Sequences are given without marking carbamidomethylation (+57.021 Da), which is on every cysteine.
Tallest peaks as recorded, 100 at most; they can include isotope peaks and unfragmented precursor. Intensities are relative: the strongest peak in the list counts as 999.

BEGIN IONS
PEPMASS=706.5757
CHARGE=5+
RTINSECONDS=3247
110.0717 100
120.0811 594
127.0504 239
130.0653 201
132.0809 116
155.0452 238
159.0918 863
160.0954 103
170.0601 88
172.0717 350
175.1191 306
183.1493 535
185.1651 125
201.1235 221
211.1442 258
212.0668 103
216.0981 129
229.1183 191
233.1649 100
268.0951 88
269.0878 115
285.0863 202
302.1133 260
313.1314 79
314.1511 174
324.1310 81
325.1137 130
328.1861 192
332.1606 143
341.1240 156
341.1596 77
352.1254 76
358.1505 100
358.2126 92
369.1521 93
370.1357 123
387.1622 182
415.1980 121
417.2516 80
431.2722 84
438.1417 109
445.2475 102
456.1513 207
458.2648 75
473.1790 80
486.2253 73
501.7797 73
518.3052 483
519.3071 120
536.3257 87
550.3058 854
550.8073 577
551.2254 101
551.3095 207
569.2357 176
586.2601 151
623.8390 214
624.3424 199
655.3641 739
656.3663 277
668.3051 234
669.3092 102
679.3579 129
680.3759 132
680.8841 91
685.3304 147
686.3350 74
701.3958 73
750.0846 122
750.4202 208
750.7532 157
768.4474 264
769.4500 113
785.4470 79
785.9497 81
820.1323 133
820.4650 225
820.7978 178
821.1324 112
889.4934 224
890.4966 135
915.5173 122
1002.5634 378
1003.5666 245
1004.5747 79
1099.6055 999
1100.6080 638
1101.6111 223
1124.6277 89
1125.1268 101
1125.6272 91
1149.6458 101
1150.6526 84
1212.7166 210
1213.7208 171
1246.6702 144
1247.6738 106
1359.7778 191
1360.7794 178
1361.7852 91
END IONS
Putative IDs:
1. GNWDLVGNNTPIFFIRDPILFPSFIHSQKR: firm
PTMs: none
Formula: C166H246N44O42
Bonds covered: 18 of 29
Protein match: Catalase (CAT, P04040)
Observed mass: 3527.842 Da
Residues the ladder does not order: G1-N2, G7-T10, P11-I12, F13-D17, P18-I19, Q28-K29
Interpreted peaks:
- imm. H, 110.07
- imm. F, 120.08
- b2-NH3, 155.05
- imm. W, 159.09
- imm. W isotope, 160.10
- b2, 172.07
- y1, 175.12
- int PI-CO, 183.15
- int DL-CO, 201.12
- int PI, 211.14
- int NT, 216.10
- int DL, 229.12
- int WD, 302.11
- int FPS-H2O, 314.15
- y5(2+), 328.19
- int FPS, 332.16
- b3-NH3, 341.12
- b3, 358.15
- int PIF, 358.21
- int GNNT, 387.16
- int WDL, 415.20
- y3, 431.27
- int LFPS, 445.25
- b4-NH3, 456.15
- y7(2+), 458.26
- b4, 473.18
- y8(2+), 501.78
- y4, 518.31
- y4 isotope, 519.31
- y9(2+), 550.31
- y9(2+) isotope, 550.81
- y9(2+) 2nd isotope, 551.31
- b5-NH3, 569.24
- b5, 586.26
- y10(2+), 623.84
- y10(2+) isotope, 624.34
- y5, 655.36
- y5 isotope, 656.37
- b6-NH3, 668.31
- b6-NH3 isotope, 669.31
- y11(2+), 680.38
- b6, 685.33
- b6 isotope, 686.34
- y18(3+), 750.08
- y18(3+) isotope, 750.42
- y18(3+) 2nd isotope, 750.75
- y6, 768.45
- y6 isotope, 769.45
- y13(2+), 785.45
- y13(2+) isotope, 785.95
- y20(3+), 820.13
- y20(3+) isotope, 820.47
- y20(3+) 2nd isotope, 820.80
- y20(3+) 3rd isotope, 821.13
- y7, 915.52
- y9, 1099.61
- y9 isotope, 1100.61
- y9 2nd isotope, 1101.61
- y18(2+), 1124.63
- y18(2+) isotope, 1125.13
- y18(2+) 2nd isotope, 1125.63
- y10, 1246.67
- y10 isotope, 1247.67

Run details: Sample from Homo sapiens. The peptide ions were fragmented by HCD.